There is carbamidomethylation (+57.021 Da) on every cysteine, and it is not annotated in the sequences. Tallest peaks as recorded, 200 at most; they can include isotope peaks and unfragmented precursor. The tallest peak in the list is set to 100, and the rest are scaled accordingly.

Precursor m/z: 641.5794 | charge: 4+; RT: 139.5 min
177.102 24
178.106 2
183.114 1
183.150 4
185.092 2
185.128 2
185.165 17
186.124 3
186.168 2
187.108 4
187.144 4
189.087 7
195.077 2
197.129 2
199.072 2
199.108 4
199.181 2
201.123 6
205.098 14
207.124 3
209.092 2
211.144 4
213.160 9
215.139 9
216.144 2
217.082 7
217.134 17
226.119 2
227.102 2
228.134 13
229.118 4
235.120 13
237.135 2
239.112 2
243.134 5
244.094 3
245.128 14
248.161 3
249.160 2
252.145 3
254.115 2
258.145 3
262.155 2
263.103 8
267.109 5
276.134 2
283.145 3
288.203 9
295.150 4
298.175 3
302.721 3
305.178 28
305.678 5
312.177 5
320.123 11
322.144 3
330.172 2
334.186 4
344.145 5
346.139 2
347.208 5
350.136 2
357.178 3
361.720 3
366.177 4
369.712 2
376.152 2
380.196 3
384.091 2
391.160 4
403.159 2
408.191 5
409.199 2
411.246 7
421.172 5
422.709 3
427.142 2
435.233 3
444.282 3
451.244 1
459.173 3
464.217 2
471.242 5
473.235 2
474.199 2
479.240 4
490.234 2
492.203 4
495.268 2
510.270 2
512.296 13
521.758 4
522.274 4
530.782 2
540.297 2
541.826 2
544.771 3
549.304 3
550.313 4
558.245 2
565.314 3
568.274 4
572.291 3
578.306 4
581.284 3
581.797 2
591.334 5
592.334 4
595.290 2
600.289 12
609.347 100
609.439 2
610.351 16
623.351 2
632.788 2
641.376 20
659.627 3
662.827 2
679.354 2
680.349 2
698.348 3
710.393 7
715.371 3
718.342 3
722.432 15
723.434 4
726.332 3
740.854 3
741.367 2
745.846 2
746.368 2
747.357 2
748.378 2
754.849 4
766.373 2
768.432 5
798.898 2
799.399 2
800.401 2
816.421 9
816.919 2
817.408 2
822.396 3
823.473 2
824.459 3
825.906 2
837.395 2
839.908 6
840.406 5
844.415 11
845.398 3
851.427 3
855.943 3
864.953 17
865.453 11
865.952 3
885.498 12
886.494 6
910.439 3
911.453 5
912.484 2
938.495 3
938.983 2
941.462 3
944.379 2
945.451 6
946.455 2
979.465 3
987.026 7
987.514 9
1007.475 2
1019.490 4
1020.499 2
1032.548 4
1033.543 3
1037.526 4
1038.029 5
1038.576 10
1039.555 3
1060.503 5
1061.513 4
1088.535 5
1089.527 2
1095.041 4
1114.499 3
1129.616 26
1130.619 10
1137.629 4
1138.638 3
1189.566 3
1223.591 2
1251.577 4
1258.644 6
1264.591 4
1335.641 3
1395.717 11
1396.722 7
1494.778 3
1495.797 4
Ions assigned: 609.347 = y5+; 305.178 = y5++; 1129.616 = y9+; 177.102 = internal GF-CO; 217.134 = internal PF-CO; 864.953 = y14++; 610.351 = y5+ isotope; 722.432 = y6+; 245.128 = internal PF; 205.098 = internal GF; 512.296 = y4+; 235.120 = internal PH; 228.134 = b3+; 600.289 = internal PHVHE; 885.498 = y7+; 865.453 = y14++ isotope; 1395.717 = y11+; 320.123 = internal GFD; 1130.619 = y9+ isotope; 816.421 = y13++; 263.103 = internal FD; 189.087 = internal DT-CO; 987.026 = y16++; 1396.722 = y11+ isotope; 217.082 = internal DT; 411.246 = y3+; 886.494 = y7+ isotope; 1258.644 = y10+; 839.908 = b15++; 201.123 = internal TV; 408.191 = internal PFY; 305.678 = y5++ isotope; 840.406 = b15++ isotope; 267.109 = internal HE; 1038.029 = y17++ isotope; 421.172 = internal GFDT; 312.177 = y2+; 591.334 = y5-H2O+; 1032.548 = y8+; 199.108 = internal TP; 578.306 = internal PFPHV; 183.150 = internal LP-CO; 479.240 = internal PFPH; 366.177 = internal VHE; 723.434 = y6+ isotope; 334.186 = internal PHV; 295.150 = y2-NH3+; 391.160 = internal AGFD; 1095.041 = y18++; 1037.526 = y17++; 211.144 = internal LP; 361.720 = y6++; 855.943 = y14-H2O++; 938.495 = y15++; 865.952 = y14++ 2nd isotope; 1033.543 = y8+ isotope; 435.233 = internal PTVH; 298.175 = internal PTV; 715.371 = internal PFPHVH; 718.342 = b19+++; 1494.778 = y12+; 207.124 = internal PH-CO; 565.314 = y9++; 766.373 = b14++; 1223.591 = y21-H2O++; 816.919 = y13++ isotope; 237.135 = internal HV; 490.234 = b5+; 495.268 = y4-NH3+; 276.134 = internal AGF; 178.106 = internal GF-CO isotope; 239.112 = internal HE-CO; 199.072 = internal DT-H2O; 227.102 = internal EP; 209.092 = internal EP-H2O; 183.114 = internal TV-H2O
Best candidate: VAGFDTPFPHVHEPFYLPTVHR (99%)
Modified residues: none | Theoretical neutral mass: 2562.2808 Da | Precursor mass error: +3.0 ppm | Explained intensity: 59% | Bonds covered: 18 of 21 | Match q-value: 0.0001 | From protein: 2-oxoisovalerate dehydrogenase subunit beta, mitochondrial (bckd-1b, Q93619) | Location: 334-355 | Species: Caenorhabditis elegans | Precursor neutral mass: 2562.288 Da

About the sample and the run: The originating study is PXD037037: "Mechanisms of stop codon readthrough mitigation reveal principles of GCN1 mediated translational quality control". Organisms in this study: Caenorhabditis elegans and Homo sapiens. Enzyme used for proteolysis: trypsin. The spectra come from Q Exactive HF, and fragmentation was by HCD.